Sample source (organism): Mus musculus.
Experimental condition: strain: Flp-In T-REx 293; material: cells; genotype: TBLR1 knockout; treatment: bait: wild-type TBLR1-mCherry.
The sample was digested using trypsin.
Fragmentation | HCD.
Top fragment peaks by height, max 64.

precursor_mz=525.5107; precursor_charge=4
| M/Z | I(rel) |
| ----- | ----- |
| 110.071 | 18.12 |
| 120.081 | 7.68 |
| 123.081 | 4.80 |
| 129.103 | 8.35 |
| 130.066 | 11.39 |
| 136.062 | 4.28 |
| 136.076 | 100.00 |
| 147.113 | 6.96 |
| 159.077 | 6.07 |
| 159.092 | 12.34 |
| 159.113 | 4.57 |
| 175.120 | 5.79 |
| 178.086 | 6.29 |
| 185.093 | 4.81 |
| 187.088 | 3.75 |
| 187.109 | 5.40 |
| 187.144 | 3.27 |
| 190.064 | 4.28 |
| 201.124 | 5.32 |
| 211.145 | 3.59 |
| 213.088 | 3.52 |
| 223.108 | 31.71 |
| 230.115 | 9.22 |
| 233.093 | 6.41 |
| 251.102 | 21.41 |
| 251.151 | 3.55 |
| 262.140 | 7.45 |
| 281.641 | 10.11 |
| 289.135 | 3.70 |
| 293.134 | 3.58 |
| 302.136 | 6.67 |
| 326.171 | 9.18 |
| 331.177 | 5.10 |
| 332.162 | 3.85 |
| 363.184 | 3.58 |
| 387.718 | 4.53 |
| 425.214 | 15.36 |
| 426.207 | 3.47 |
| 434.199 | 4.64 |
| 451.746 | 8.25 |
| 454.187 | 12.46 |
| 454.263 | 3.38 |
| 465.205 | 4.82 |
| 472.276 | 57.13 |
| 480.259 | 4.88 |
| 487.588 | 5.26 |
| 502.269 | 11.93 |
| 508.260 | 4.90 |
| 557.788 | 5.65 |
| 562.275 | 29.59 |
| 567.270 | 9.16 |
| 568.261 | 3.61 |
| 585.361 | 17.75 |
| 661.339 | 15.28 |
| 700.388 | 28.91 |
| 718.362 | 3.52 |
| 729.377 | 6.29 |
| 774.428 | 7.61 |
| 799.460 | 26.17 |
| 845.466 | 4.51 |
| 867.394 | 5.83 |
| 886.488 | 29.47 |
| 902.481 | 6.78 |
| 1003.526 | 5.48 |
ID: (+57.02)-C(+57.02)VHIWNTQTGALVHSYR
How sure: 60%
Other contenders: C(+57.02)VH(+57.02)IWNTQTGALVHSYR (15%); other (25%)
The fragments leave the site open.
Precursor neutral mass: 2098.014 Da
Interpreted peaks (top candidate): 110.071 -> imm(H), 136.076 -> imm(Y), 159.077 -> internal TG, 159.092 -> imm(W), 175.120 -> y_1, 190.064 -> a_1, 223.108 -> internal SY-CO, 230.115 -> internal TQ, 233.093 -> internal SY-H2O, 251.102 -> internal SY, 251.151 -> internal HI, 281.641 -> y_4++, 289.135 -> a_2, 331.177 -> y_5++, 387.718 -> y_6++, 425.214 -> y_3, 434.199 -> b_6++, 451.746 -> y_8++, 454.187 -> b_3, 502.269 -> y_9++, 557.788 -> y_10-NH3++, 562.275 -> y_4, 567.270 -> b_4, 661.339 -> y_5, 774.428 -> y_6, 845.466 -> y_7, 867.394 -> b_6, 902.481 -> y_8, 1003.526 -> y_9